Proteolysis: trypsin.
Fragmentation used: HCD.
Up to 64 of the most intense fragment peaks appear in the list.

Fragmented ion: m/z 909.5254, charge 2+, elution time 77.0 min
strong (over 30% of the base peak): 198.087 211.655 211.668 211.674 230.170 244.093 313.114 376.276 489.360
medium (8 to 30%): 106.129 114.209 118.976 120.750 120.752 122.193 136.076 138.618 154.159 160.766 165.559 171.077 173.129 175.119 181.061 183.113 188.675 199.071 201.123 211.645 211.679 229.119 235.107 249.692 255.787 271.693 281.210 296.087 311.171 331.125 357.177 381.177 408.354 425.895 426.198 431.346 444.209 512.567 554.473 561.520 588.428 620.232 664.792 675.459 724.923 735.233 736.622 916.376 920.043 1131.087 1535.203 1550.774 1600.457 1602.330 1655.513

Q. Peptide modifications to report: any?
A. The answer is yes: a TMT 6/10/11-plex tag on K15.

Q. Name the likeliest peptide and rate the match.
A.
#1 IDQSILTGESVSVIK(tmt), secure

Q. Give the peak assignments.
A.
a2: 201.123
b2: 229.119
cleaved tag: 230.170
b3: 357.177
y1: 376.276
b4-H2O: 426.198
b4: 444.209
y2: 489.360
y3: 588.428
y4: 675.459